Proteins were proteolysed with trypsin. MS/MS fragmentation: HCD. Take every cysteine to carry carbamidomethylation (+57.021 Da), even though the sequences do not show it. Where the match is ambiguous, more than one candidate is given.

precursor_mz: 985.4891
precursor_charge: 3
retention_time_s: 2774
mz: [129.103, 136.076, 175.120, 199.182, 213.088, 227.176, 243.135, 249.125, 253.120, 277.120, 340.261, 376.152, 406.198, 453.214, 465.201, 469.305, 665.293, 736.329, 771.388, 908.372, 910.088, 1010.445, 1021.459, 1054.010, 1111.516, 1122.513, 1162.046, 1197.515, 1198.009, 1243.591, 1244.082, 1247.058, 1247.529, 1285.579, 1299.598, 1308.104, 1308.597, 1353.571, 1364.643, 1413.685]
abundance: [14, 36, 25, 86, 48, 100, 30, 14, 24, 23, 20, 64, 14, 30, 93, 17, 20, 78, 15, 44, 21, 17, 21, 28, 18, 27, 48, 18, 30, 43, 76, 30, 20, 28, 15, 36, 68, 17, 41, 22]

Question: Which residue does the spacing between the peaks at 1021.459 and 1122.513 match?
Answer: The difference is 101.054, which corresponds to threonine (T), residue mass 101.048.

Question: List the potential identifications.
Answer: LLLEYTDSSYVEKKYTLGDAPDYDR
Chance of being right: 99%

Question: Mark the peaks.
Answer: 136.08: imm. Y, 175.12: y1, 199.18: a2, 213.09: int. PD, 227.18: b2, 243.14: int. LE, 340.26: b3, 376.15: int. PDY, 406.20: int. LEY, 453.21: y3, 469.31: b4, 665.29: y5, 736.33: y6, 771.39: b13 2+, 908.37: y8, 1021.46: y9, 1054.01: y18 2+, 1111.52: y19 2+, 1122.51: y10, 1162.05: y20 2+, 1243.59: y21 2+, 1244.08: y21 2+ isotope, 1285.58: y11, 1299.60: y22-NH3 2+, 1308.10: y22 2+, 1308.60: y22 2+ isotope, 1364.64: y23 2+, 1413.69: b12

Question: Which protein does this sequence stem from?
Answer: Glutathione S-transferase Mu 5 (GSTM5, P46439), residues 19 to 43.

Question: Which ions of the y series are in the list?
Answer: y1, y3, y5, y6, y8, y9, y10, y11, y18, y19, y20, y21, y22 and y23.

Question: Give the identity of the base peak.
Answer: The peak at m/z 227.176 is the ion b2, which here means the first 2 residues (LL), charge 1+.